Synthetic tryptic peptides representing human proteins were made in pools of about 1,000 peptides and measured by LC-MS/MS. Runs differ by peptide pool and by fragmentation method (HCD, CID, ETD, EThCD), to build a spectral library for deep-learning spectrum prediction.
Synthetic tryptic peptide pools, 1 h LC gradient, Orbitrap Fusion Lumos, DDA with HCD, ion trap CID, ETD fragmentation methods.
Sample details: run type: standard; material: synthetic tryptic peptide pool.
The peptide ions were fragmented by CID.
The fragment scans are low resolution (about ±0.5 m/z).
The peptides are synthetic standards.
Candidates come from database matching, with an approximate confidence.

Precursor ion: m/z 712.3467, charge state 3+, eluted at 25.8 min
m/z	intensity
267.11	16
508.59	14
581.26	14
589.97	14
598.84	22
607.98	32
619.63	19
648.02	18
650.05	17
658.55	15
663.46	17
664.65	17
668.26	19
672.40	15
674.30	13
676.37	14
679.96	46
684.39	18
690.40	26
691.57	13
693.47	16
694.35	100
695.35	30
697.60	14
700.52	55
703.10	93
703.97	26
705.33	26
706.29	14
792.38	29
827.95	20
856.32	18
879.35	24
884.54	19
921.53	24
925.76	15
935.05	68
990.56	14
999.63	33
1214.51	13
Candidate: HETLLVVEPTHSSPEGSC(cam)R
Match confidence: secure
PTMs: carbamidomethylation on C18 | Formula: C89H143N27O32S | Calculated mass: 2134.0113 Da | Error: +3.3 ppm | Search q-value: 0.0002 | Precursor neutral mass: 2134.018 Da | Cleavage: one end was not made by the enzyme | Order taken from the database: L5-V6, V7-E8, P9-H11, P14-R19
Explained peaks:
267.11	16	b2
508.59	14	y9++ or y14-H2O+++
581.26	14	?
589.97	14	y16+++
598.84	22	y11-H2O++
607.98	32	y11++
619.63	19	?
648.02	18	?
650.05	17	?
658.55	15	?
663.46	17	b12-H2O++ or y12-H2O++
664.65	17	?
668.26	19	?
672.40	15	y12++ or b12++
674.30	13	?
676.37	14	?
679.96	46	?
684.39	18	?
690.40	26	?
691.57	13	?
693.47	16	b6
694.35	100	?
695.35	30	?
697.60	14	?
700.52	55	?
703.10	93	?
703.97	26	?
705.33	26	y6
706.29	14	y6 isotope
792.38	29	y7
827.95	20	y15++
856.32	18	?
879.35	24	y8
884.54	19	y16++
921.53	24	b8
925.76	15	?
935.05	68	y17++
990.56	14	y18-H2O++ or a9
999.63	33	y18++
1214.51	13	y11